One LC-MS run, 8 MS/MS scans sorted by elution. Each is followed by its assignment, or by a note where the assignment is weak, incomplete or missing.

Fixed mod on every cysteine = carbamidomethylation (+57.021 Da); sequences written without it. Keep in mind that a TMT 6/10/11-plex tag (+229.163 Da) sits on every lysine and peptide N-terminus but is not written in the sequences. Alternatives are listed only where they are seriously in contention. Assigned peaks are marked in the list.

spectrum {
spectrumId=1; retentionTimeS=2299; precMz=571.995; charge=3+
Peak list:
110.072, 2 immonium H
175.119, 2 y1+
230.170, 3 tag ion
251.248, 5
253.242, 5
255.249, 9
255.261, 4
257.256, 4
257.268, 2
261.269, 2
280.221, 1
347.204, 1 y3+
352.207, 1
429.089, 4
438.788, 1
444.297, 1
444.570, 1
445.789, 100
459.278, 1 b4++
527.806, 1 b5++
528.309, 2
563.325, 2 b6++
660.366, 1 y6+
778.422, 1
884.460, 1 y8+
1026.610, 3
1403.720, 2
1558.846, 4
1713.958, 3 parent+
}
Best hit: KNESHAIETAR [0.90]

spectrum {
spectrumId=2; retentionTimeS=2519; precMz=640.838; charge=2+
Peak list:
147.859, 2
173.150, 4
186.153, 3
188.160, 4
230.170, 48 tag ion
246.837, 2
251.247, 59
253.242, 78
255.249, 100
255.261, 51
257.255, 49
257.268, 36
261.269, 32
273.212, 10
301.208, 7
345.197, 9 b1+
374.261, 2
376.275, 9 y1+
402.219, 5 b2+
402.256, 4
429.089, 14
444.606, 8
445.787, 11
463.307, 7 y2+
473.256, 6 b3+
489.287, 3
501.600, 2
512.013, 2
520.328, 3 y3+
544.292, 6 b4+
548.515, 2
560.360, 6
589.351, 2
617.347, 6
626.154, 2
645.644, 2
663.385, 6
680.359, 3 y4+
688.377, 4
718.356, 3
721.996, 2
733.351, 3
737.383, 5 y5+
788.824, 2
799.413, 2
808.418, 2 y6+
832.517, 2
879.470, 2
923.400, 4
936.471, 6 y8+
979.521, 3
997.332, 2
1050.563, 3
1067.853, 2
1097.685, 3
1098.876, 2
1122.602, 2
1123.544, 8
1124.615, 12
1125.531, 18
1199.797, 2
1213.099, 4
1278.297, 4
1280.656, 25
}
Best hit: DGAAGCGSK [0.90]

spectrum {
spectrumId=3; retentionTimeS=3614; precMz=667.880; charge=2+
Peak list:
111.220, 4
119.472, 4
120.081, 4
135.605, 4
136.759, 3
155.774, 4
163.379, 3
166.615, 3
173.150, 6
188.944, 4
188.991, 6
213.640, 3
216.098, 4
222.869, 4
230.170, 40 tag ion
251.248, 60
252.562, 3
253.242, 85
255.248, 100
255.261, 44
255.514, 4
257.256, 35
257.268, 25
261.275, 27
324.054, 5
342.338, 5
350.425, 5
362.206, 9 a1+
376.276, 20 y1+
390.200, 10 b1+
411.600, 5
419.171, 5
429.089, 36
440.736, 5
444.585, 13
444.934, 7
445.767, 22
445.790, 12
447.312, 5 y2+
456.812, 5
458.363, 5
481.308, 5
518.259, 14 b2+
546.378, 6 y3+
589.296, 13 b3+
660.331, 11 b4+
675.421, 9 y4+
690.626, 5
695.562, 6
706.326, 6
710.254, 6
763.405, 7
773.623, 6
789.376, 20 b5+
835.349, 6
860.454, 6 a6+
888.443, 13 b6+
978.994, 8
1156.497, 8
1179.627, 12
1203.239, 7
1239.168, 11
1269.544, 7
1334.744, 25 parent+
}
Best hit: CQAAEVAK [0.90]

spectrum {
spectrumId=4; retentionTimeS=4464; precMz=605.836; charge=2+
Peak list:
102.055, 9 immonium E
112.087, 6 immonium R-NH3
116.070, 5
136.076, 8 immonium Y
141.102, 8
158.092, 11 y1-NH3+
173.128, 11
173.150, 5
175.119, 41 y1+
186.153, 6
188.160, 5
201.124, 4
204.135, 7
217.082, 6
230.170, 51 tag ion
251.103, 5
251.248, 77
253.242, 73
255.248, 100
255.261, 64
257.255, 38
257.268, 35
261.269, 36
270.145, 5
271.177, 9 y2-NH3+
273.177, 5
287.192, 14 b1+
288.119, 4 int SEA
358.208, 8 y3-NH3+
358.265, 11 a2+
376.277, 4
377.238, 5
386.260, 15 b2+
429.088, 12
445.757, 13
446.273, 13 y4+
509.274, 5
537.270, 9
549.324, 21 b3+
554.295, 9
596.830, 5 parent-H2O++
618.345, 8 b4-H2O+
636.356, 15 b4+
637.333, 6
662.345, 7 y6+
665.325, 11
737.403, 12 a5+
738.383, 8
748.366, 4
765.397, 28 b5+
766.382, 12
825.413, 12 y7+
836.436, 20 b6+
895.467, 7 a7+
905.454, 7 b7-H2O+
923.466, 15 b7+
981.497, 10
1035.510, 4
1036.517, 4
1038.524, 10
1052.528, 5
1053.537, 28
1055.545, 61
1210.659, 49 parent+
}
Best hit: GVYSEASLR [0.99]

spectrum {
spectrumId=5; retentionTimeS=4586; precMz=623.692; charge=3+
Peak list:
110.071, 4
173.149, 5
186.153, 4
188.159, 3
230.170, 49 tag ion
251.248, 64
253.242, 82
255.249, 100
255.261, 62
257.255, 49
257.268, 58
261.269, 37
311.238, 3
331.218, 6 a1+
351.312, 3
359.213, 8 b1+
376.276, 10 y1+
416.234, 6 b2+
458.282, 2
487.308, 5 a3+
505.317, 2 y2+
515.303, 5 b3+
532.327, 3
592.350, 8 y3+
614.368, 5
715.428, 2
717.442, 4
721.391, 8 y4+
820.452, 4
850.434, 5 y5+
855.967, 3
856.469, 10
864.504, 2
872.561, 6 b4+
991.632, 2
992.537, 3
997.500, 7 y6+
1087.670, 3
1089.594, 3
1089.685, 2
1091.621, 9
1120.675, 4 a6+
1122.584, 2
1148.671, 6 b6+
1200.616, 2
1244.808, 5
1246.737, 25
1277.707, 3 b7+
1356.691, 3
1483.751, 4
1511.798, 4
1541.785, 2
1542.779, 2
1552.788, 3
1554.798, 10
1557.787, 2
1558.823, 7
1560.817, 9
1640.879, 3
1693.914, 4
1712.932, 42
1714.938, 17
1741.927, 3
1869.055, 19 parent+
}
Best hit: EGVKFEESEK [0.90]

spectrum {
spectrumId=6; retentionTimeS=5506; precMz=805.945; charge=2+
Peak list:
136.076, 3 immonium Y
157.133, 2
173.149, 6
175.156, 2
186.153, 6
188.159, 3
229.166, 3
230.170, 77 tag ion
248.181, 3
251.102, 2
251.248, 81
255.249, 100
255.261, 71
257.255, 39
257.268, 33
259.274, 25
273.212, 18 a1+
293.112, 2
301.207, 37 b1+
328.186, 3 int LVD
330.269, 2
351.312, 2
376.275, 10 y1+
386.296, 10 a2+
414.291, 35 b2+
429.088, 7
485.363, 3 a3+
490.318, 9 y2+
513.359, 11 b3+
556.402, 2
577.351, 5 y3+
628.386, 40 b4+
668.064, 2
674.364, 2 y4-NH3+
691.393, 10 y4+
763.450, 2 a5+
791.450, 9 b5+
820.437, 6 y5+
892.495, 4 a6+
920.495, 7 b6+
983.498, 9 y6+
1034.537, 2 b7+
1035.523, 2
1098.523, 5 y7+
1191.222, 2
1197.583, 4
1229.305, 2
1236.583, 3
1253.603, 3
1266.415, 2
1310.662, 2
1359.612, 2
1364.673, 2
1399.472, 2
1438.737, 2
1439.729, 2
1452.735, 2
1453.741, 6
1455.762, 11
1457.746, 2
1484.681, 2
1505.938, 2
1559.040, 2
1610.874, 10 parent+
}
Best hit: ALVDYENSNK [0.99]

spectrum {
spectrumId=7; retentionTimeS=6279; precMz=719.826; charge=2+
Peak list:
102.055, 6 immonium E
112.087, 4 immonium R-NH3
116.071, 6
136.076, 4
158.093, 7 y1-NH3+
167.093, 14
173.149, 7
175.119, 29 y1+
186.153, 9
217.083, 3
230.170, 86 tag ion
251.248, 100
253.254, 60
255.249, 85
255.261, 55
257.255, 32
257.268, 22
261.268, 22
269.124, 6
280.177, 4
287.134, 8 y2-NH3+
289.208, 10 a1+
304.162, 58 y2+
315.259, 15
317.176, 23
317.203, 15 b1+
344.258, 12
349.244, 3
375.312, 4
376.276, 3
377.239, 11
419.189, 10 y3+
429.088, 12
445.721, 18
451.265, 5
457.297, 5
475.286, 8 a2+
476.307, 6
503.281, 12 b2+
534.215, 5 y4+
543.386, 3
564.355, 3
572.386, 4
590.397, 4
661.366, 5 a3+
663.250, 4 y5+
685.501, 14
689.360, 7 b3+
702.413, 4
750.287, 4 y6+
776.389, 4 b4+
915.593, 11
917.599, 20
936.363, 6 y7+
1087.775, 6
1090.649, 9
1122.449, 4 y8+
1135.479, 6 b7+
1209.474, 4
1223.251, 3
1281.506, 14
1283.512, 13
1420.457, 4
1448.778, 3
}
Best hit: SWWSEDDER [0.99]

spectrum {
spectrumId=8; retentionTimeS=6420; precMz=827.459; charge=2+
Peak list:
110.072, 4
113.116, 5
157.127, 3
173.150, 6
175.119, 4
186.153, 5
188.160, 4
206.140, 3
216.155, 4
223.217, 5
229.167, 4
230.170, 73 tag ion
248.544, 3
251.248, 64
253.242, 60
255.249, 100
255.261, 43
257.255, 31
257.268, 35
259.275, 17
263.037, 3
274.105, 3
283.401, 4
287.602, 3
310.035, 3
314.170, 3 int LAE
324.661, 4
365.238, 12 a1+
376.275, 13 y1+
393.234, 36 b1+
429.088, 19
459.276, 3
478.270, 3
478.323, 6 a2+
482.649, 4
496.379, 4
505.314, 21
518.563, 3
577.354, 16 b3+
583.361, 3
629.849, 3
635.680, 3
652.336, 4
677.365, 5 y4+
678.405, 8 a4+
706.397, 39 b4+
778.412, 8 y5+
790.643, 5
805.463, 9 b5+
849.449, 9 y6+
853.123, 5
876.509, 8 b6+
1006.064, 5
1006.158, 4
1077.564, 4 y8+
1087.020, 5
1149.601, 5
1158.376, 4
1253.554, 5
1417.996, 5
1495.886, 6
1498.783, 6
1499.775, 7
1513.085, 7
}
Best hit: YLAEVATGEDK [0.60]; or YLAEVATGDEK [0.40]

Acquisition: The sample was taken from Cyprinodon variegatus. Recorded for this sample: run type: fraction series; material: liver; sex: male; TMT mix: 5 ethinyl estradiol 100 ng/L pools and 5 solvent control (DMSO) pools; time: 7 days exposure. Cleaved with trypsin. The peptides were measured on LTQ Orbitrap Elite.